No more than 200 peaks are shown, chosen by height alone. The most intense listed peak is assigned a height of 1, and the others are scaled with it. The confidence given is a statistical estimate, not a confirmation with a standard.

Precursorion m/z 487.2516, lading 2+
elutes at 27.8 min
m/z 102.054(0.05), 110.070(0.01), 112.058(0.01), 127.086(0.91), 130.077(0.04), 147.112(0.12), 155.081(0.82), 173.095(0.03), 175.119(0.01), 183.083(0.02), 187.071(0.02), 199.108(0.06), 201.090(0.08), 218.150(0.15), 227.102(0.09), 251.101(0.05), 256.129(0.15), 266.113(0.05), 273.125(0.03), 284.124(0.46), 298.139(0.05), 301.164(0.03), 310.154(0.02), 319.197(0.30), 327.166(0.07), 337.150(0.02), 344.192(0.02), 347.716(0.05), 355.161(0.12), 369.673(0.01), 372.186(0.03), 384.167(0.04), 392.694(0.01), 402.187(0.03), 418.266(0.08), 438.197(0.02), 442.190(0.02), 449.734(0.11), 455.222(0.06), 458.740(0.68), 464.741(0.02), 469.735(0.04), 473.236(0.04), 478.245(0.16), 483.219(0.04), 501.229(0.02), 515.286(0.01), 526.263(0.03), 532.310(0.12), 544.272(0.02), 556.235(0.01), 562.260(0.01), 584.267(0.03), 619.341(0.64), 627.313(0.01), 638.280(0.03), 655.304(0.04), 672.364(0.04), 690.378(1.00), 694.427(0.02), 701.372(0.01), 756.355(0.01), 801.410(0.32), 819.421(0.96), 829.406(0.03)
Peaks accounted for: y1 (147.112), y2 (218.150), y3 (319.197), y4 (418.266), y5 (532.310), y6 (619.341), y7 (690.378), y8 (819.421), y9++ (458.740), b2 (155.081), b3 (284.124), b4 (355.161), b5 (442.190), b6 (556.235), b7 (655.304), b8 (756.355), y5-NH3 (515.286), y7-H2O (672.364), y8-H2O (801.410), y9-H2O++ (449.734), b3-H2O (266.113), b4-H2O (337.150), b7-NH3 (638.280), a2 (127.086), a3 (256.129), a4 (327.166), a7 (627.313), parent-H2O++ (478.245), PE-CO internal (199.108), PE internal (227.102), PEA internal (298.139), ASNV internal (372.186), imm E (102.054)
Assignment: GPEASNVTAK
Confidence in the match: secure
Next best: none close
Modifications: none
Intensity explained: 90%
Order not fixed by the main ion series: none

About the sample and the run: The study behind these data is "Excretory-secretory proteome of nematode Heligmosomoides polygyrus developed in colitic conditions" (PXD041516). Sample: Heligmosomoides polygyrus bakeri. Recorded for this sample: material: excretory-secretory products; time: L4 stage (6 days post infection). The peptides come from proteins digested with trypsin. Acquisition was done on LTQ Orbitrap Elite.